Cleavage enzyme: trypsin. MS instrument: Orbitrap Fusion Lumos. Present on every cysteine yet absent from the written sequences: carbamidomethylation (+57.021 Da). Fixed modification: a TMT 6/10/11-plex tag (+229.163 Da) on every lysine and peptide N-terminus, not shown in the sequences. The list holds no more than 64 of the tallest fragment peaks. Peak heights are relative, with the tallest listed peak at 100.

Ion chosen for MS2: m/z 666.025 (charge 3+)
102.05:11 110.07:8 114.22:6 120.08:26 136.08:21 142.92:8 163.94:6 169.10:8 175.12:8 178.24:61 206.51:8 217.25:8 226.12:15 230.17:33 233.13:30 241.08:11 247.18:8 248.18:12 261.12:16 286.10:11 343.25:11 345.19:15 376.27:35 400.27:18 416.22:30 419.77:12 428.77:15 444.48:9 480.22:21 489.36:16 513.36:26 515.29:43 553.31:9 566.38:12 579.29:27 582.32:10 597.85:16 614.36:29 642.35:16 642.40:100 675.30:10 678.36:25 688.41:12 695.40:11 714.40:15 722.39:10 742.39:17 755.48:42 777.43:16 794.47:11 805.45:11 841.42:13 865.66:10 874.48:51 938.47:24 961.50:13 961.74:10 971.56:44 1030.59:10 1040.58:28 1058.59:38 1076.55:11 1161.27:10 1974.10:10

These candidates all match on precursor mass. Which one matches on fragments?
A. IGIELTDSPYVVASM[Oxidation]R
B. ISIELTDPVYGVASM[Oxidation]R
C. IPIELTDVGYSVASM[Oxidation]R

Answer: A
Tally of matched b and y ions: 13 for A, 4 for B and 4 for C.

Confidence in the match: confident, 99%
What each peak is:
102.05	immonium E
136.08	immonium Y
175.12	y1
230.17	whole tag
343.25	b1
345.19	y3-CH4SO
400.27	b2
416.22	y4-CH4SO
480.22	y4
513.36	b3
515.29	y5-CH4SO
579.29	y5
614.36	y6-CH4SO
642.40	b4
678.36	y6
755.48	b5
777.43	y7-CH4SO
841.42	y7
874.48	y8-CH4SO
938.47	y8
961.50	y9-CH4SO
971.56	b7
1030.59	a8
1040.58	b8-H2O
1058.59	b8
1076.55	y10-CH4SO